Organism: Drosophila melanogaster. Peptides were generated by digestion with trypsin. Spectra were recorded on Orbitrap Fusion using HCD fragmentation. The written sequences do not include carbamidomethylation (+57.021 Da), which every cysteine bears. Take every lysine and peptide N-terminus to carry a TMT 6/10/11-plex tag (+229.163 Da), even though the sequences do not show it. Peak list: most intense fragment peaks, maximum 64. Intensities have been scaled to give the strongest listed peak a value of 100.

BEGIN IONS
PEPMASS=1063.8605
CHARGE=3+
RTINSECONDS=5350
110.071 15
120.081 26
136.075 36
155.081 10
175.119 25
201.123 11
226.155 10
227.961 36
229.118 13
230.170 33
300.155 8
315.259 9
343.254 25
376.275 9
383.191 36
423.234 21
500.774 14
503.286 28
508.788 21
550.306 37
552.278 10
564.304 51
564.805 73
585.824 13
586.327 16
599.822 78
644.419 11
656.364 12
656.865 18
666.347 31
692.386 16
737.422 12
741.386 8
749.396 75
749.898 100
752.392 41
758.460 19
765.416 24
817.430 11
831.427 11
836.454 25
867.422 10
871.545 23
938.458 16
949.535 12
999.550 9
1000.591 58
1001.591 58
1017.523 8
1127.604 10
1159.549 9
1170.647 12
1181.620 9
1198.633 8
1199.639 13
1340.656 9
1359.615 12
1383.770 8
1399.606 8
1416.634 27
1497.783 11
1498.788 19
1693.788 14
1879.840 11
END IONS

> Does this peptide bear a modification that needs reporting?
Nope.

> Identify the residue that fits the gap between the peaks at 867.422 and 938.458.
That is a gap of 71.036, so it matches alanine (A) (residue mass 71.037).

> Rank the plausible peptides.
QREELNQAIADYLGSNGYADSLETFR
Confidence in the match: confident, 99%
Alternative assignments: none

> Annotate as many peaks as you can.
y1 +R 175.119, y3 +TF 423.234, y4 +E 552.278, y6 +SL 752.392, y7 +D 867.422, y8 +A 938.458, y12 1359.615, y13 +G 1416.634, b6 999.550, b7 +Q 1127.604, b7 2+ 564.304, b8 +A 1198.633, b8 2+ 599.822, b9 2+ +I 656.364, b11 +AD 1497.783, b11 2+ 749.396, y13-NH3 1399.606, b8-NH3 1181.620, a8 1170.647, int. IAD 300.155, immonium F 120.081, immonium Y 136.075, whole tag 230.170, b9 2+ isotope 656.865, b11 2+ isotope 749.898, b8 isotope 1199.639, b11 isotope 1498.788

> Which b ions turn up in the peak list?
b6, b7, b8, b9 and b11.

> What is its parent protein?
Lissencephaly-1 homolog (Lis-1, Q7KNS3), residues 9 to 34.

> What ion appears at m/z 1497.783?
The ion b11 gives the peak at m/z 1497.783; it corresponds to the first 11 residues (QREELNQAIAD), charge 1+.

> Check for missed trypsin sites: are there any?
Yes; the enzyme missed 1, after R2.